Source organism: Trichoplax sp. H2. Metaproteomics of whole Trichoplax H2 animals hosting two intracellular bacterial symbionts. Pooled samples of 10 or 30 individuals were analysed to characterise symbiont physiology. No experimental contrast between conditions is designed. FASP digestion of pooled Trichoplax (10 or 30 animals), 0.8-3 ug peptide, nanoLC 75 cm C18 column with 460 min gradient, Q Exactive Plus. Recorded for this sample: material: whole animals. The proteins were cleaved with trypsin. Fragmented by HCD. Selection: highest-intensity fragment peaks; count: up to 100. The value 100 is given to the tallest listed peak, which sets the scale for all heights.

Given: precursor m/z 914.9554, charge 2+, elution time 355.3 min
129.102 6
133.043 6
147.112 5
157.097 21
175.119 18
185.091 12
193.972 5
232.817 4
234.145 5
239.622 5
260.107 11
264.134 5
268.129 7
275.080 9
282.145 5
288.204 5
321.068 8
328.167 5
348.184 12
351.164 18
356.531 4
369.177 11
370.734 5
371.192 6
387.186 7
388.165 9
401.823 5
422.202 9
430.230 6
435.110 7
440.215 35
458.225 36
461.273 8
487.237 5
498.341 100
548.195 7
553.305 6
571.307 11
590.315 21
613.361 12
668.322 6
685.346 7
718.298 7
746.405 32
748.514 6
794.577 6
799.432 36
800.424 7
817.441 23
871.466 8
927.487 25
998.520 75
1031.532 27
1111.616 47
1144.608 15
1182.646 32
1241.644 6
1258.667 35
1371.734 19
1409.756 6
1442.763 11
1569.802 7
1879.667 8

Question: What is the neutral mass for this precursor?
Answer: First m/z − 1.00728, then × 2: 1827.896 Da.

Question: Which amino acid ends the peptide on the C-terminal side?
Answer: Arginine, symbol R.

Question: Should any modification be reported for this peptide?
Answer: Yes, list carbamidomethylation on C2 and carbamidomethylation on C3.

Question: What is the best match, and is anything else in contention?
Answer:
1) VC[Carbamidomethyl]C[Carbamidomethyl]NLALAQADDPILR: very high

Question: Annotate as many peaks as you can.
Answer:
133.043 imm C(cam)
175.119 y1
260.107 b2
275.080 internal-C[Carbamidomethyl]N
288.204 y2
321.068 internal-C[Carbamidomethyl]C[Carbamidomethyl]
388.165 internal-C[Carbamidomethyl]NL
435.110 internal-C[Carbamidomethyl]C[Carbamidomethyl]N
498.341 y4
548.195 internal-C[Carbamidomethyl]C[Carbamidomethyl]NL
613.361 y5
718.298 b6
799.432 y7
927.487 y8
998.520 y9
1111.616 y10
1182.646 y11
1409.756 y13
1569.802 y14

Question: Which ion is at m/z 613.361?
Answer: The signal at m/z 613.361 is annotated y5: the last 5 residues (DPILR), charge 1+.

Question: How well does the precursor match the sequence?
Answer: m/z (calc) = 914.9558; error = -0.5 ppm.